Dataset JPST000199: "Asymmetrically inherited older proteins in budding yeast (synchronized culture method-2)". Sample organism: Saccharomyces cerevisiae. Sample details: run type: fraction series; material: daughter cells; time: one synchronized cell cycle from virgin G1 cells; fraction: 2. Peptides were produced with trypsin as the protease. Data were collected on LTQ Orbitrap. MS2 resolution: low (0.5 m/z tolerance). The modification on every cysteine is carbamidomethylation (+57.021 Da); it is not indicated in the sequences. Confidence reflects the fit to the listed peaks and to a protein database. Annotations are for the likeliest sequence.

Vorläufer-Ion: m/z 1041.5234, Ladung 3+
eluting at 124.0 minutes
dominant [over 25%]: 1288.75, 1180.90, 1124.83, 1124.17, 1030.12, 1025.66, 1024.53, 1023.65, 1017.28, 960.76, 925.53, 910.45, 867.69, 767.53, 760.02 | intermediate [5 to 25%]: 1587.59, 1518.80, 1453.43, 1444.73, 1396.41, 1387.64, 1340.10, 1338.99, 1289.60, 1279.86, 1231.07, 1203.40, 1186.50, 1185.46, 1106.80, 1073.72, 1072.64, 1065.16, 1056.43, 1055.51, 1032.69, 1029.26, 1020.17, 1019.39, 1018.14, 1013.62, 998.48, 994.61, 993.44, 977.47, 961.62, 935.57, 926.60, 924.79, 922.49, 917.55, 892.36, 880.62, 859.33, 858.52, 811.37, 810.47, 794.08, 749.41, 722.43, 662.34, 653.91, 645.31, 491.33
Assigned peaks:
| m/z | ion |
|---|---|
| 491.33 | y4 |
| 767.53 | y6 |
| 880.62 | y7 |
| 993.44 | y8 |
| 1106.80 | y9 |
| 653.91 | y11^2 |
| 1518.80 | y13 |
| 760.02 | y13^2 |
| 810.47 | y14^2 |
| 867.69 | y15^2 |
| 960.76 | y17^2 |
| 1017.28 | y18^2 |
| 1073.72 | y19^2 |
| 1124.17 | y20^2 |
| 1180.90 | y21^2 |
| 1231.07 | y22^2 |
| 1288.75 | y23^2 |
| 1396.41 | y25^2 |
| 1453.43 | y26^2 |
| 662.34 | b6 |
| 977.47 | b9 |
| 749.41 | y6-H2O |
| 1279.86 | y23-H2O^2 |
| 645.31 | b6-NH3 |
| 1072.64 | b10-H2O |
| 1185.46 | b11-H2O |
| 1186.50 | b11-NH3 |
| 794.08 | b15-H2O^2 |
| 858.52 | y15-H2O^2 or b8-H2O |
| 994.61 | y8 isotope |
Match: CGNNTDTLTLIADNTPDSIILLFEDTKK (secure, 99%)
Modifications: only the fixed ones
Formula: C134H220N34O49S
Theoretical neutral mass: 3121.5489 Da
Precursor error: -0.2 ppm
Explained intensity: 49%
Cleavages seen: 18 of 27
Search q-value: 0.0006
Species: Saccharomyces cerevisiae